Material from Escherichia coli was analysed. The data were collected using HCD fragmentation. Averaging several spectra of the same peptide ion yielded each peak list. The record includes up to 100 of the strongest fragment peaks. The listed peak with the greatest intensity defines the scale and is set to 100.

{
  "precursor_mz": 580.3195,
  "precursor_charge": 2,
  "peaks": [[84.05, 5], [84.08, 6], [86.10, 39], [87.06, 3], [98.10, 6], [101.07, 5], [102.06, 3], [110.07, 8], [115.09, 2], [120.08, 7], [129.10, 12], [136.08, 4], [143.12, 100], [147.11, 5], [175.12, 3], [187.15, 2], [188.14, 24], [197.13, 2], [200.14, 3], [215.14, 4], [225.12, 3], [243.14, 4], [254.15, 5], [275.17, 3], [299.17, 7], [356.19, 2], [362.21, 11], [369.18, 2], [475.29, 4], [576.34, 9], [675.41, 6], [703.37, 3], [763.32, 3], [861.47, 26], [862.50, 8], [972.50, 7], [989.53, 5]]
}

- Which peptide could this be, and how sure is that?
  1) [Carbamidomethyl]-LQGEVTISGAK	secure, 99%

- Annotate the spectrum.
  y1	147.11
y3	275.17
y4	362.21
y5	475.29
y6	576.34
y7	675.41
y9	861.47
y10	989.53
b2	299.17
b3	356.19
y1-H2O	129.10
y2-H2O	200.14
y10-NH3	972.50
a1	143.12
TI-CO internal	187.15
TI-H2O internal	197.13
TI internal	215.14
immonium E-H2O	84.05
immonium K-NH3	84.08
immonium L/I	86.10
immonium Q	101.07
immonium E	102.06

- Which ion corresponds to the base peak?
  That peak, m/z 143.12, is a1: the first residue (L), charge 1+, minus CO.

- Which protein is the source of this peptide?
  UDP-N-acetylglucosamine 1-carboxyvinyltransferase (murA, P0A749), residues 12 to 22.